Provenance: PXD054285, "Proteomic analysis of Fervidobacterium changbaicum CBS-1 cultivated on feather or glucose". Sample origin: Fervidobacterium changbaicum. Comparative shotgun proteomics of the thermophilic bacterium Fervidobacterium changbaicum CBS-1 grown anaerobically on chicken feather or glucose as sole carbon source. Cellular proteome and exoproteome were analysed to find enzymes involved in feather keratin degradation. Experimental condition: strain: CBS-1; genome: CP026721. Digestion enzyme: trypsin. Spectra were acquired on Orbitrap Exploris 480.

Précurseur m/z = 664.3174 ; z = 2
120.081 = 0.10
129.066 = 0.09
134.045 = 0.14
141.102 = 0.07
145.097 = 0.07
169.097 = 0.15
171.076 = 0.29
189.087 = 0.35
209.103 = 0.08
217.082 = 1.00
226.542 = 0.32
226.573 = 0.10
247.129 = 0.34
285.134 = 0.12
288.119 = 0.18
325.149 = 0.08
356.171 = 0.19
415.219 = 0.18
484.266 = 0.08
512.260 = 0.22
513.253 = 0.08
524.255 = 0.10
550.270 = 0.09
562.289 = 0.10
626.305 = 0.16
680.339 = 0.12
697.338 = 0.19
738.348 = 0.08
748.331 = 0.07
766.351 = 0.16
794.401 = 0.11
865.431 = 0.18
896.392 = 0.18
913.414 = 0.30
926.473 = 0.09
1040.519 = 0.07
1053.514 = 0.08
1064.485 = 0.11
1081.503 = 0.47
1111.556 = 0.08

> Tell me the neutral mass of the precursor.
1326.620 Da, the result of (m/z minus 1.00728) times 2.

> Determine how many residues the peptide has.
13 residues.

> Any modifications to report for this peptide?
No modifications to list.

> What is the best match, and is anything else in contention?
TDANGVAHFPAID (near certain)

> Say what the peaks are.
mz,ion
134.05,y1
247.13,y2
415.22,y4
562.29,y5
926.47,y9
1040.52,y10
1111.56,y11
217.08,b2
288.12,b3
766.35,b8
913.41,b9
1081.50,b11
748.33,b8-H2O
896.39,b9-NH3
1064.49,b11-NH3
189.09,a2
738.35,a8
1053.51,a11
141.10,internal PA-CO
169.10,internal PA
209.10,internal AH
285.13,internal HF
356.17,internal AHF
120.08,imm F

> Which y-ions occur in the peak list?
y1, y2, y4, y5, y9, y10 and y11.